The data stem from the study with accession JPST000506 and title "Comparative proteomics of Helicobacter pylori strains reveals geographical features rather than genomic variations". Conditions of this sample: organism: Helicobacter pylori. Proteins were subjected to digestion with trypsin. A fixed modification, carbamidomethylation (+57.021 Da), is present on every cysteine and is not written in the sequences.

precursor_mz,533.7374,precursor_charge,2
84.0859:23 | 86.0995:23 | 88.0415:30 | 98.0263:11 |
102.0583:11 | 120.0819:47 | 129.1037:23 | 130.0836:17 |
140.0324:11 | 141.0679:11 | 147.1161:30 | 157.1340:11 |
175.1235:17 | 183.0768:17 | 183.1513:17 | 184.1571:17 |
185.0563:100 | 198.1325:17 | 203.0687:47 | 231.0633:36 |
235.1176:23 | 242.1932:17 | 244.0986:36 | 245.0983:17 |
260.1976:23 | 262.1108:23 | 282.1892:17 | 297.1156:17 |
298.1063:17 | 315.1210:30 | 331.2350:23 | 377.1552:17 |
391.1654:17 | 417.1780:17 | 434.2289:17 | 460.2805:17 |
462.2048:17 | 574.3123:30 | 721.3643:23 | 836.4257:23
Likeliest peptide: DDDFNEALK
Confidence in the match: confident, 99%
Explained intensity: 44%; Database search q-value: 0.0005; Protein: Threonine synthase (thrC, O24924); Protein positions: 204-212; Precursor neutral mass: 1065.460 Da
Marked peaks: immonium L/I 86.0995; a_1 88.0415; immonium E 102.0583; immonium F 120.0819; y_1-H2O 129.1037; y_1-NH3 130.0836; y_1 147.1161; a_2 203.0687; b_2 231.0633; y_2 260.1976; y_3 331.2350; internal FNE 391.1654; y_4 460.2805; internal FNEA 462.2048; y_5 574.3123; y_7 836.4257